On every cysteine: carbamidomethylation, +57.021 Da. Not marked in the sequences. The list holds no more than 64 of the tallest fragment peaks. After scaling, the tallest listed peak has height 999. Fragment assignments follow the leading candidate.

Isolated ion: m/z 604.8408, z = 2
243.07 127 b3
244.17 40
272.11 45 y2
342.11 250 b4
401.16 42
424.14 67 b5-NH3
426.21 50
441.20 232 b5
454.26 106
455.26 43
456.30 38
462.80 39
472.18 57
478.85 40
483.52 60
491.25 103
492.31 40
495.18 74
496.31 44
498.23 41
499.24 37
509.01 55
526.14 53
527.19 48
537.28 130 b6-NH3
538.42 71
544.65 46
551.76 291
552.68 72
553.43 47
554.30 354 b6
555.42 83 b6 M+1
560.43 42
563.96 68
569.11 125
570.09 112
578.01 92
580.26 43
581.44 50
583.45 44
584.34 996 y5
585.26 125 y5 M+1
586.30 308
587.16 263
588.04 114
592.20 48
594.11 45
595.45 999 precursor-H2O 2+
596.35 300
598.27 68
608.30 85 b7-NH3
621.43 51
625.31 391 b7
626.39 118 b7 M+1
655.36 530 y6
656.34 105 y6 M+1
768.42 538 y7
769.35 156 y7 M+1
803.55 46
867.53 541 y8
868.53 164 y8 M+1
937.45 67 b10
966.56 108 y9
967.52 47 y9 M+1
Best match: NGAVVLAPTNPR, high
Molecular formula: C52H89N17O16 | Monoisotopic mass: 1207.6673 Da | Precursor error: -0.2 ppm | Observed mass: 1207.667 Da | Residues the ladder does not order: N1-A3, P8-N10, P11-R12

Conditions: Peptides were generated by digestion with trypsin. Fragmented by CID. Fragment masses are of low resolution, good to about 0.5 m/z.